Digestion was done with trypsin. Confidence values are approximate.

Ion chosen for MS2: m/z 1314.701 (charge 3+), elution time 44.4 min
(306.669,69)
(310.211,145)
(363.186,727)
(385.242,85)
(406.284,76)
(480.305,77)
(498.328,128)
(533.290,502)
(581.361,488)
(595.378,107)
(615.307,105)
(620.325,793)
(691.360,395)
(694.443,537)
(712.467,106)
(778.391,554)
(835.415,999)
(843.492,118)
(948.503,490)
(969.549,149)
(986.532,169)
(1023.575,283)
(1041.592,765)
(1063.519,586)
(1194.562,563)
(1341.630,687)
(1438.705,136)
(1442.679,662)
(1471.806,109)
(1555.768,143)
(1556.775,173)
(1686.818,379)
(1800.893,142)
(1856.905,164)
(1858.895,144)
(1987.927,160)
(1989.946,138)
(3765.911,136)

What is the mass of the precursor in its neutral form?
M = (m/z − 1.00728) × 3 = 3941.081 Da.

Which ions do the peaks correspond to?
363.186 [y3+], 533.290 [y5+], 620.325 [y6+], 691.360 [y7+], 778.391 [y8+], 835.415 [y9+], 948.503 [y10+], 1063.519 [y11+], 1194.562 [y12+], 1341.630 [y13+], 1442.679 [y14+], 1555.768 [y15+], 1686.818 [y16+], 1856.905 [y18+], 1987.927 [y19+], 498.328 [b5+], 712.467 [b7+], 1041.592 [b11+], 1471.806 [b15+], 310.211 [b3-H2O+], 581.361 [b6-H2O+], 694.443 [b7-H2O+], 1023.575 [b11-H2O+], 385.242 [int. TLVA], 1556.775 [y15+ isotope]

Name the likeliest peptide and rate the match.
LTLVATIGSNAPYIGLLGTVMGIMLTFMDLGSASGIDTK
Match confidence: firm

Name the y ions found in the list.
y3, y5, y6, y7, y8, y9, y10, y11, y12, y13, y14, y15, y16, y18 and y19.

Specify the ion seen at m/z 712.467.
The ion at m/z 712.467 is b7+, corresponding to the first 7 residues (LTLVATI), charge 1+.

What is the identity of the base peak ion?
What appears at m/z 835.415 is y9+, namely the last 9 residues (GSASGIDTK), charge 1+.

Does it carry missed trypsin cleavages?
Count: 0.